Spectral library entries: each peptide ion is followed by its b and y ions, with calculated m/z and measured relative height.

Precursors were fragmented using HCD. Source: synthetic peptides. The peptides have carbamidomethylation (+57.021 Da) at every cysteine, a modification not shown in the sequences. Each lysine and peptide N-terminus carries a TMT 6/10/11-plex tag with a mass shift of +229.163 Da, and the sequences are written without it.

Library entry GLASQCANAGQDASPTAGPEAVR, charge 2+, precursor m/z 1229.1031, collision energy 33
(175.119, 41.0) y1;(274.187, 5.0) y2;(287.192, 16.0) b1;(345.224, 29.0) y3;
(400.276, 40.0) b2;(471.313, 48.0) b3;(558.345, 27.0) b4;(571.320, 15.0) y5;
(628.341, 41.0) y6;(686.403, 32.0) b5;(699.378, 17.0) y7;(800.426, 7.0) y8;
(846.434, 32.0) b6;(897.479, 64.0) y9;(917.471, 26.0) b7;(984.511, 25.0) y10;
(1031.514, 32.0) b8;(1055.548, 100.0) y11;(1102.551, 31.0) b9;(1159.573, 10.0) b10;
(1170.575, 20.0) y12;(1287.631, 13.0) b11;(1298.634, 4.0) y13;(1355.655, 23.0) y14;
(1402.658, 49.0) b12;(1426.692, 12.0) y15;(1473.695, 11.0) b13;(1540.735, 12.0) y16;
(1560.727, 17.0) b14;(1611.772, 9.0) y17;(1771.803, 6.0) y18;(1829.865, 3.0) b17;
(1899.861, 2.0) y19;(1986.893, 4.0) y20

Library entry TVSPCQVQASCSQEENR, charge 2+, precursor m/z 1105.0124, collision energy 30
(175.119, 17.0) y1;(289.162, 29.0) y2;(331.218, 56.0) b1;(418.204, 16.0) y3;
(430.286, 72.0) b2;(517.318, 100.0) b3;(547.247, 6.0) y4;(675.306, 5.0) y5;
(762.338, 12.0) y6;(774.402, 10.0) b5;(846.857, 9.0) y14(2+);(890.373, 4.0) y15(2+);
(902.460, 28.0) b6;(922.368, 11.0) y7;(1001.529, 30.0) b7;(1009.400, 25.0) y8;
(1080.438, 26.0) y9;(1129.587, 27.0) b8;(1200.624, 21.0) b9;(1208.496, 39.0) y10;
(1287.656, 10.0) b10;(1307.564, 20.0) y11;(1435.623, 8.0) y12;(1447.687, 6.0) b11;
(1534.719, 2.0) b12;(1595.654, 6.0) y13;(1662.778, 4.0) b13;(1692.706, 59.0) y14;
(1779.739, 33.0) y15;(1791.820, 4.0) b14;(1878.807, 11.0) y16;(1920.863, 4.0) b15

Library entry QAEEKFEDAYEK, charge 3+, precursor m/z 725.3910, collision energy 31
(358.229, 19.0) b1;(376.276, 19.0) y1;(429.266, 7.0) b2;(505.318, 10.0) y2;
(522.808, 12.0) b5(2+);(558.308, 10.0) b3;(596.342, 10.0) b6(2+);(660.864, 23.0) b7(2+);
(668.382, 11.0) y3;(687.351, 8.0) b4;(718.377, 100.0) b8(2+);(739.419, 50.0) y4;
(744.411, 11.0) y8(2+);(753.896, 13.0) b9(2+);(808.932, 10.0) y9(2+);(835.427, 8.0) b10(2+);
(854.446, 12.0) y5;(873.454, 6.0) y10(2+);(899.949, 13.0) b11(2+);(908.972, 26.0) y11(2+);
(983.488, 5.0) y6;(1130.557, 5.0) y7;(1435.747, 2.0) b8

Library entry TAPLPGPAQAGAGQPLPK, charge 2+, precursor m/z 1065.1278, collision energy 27
(331.218, 10.5) b1;(402.255, 42.1) b2;(473.328, 100.0) y2;(612.392, 68.4) b4;
(683.465, 36.8) y4;(759.435, 26.3) y14(2+);(766.466, 5.3) b6;(864.504, 10.5) y16(2+)

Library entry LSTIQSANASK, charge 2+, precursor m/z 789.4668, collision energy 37
(343.254, 87.0) b1;(376.276, 97.0) y1;(430.286, 59.0) b2;(463.308, 62.0) y2;
(531.334, 100.0) b3;(534.345, 44.0) y3;(644.418, 57.0) b4;(648.388, 53.0) y4;
(719.425, 37.0) y5;(772.477, 58.0) b5;(806.457, 80.0) y6;(859.509, 41.0) b6;
(930.546, 26.0) b7;(934.516, 62.0) y7;(1044.589, 39.0) b8;(1047.600, 24.0) y8;
(1115.626, 22.0) b9;(1148.647, 22.0) y9;(1202.658, 14.0) b10;(1235.679, 48.0) y10

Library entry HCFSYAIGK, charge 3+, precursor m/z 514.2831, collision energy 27
(264.134, 4.0) b2(2+);(273.694, 8.0) y3(2+);(337.668, 10.0) b3(2+);(367.229, 3.0) b1;
(376.276, 10.0) y1;(381.184, 29.0) b4(2+);(433.297, 100.0) y2;(462.715, 30.0) b5(2+);
(498.234, 42.0) b6(2+);(527.260, 5.0) b2;(546.381, 46.0) y3;(617.418, 22.0) y4;
(674.328, 4.0) b3;(761.360, 10.0) b4;(780.482, 5.0) y5;(867.514, 3.0) y6;
(924.424, 5.0) b5;(995.461, 13.0) b6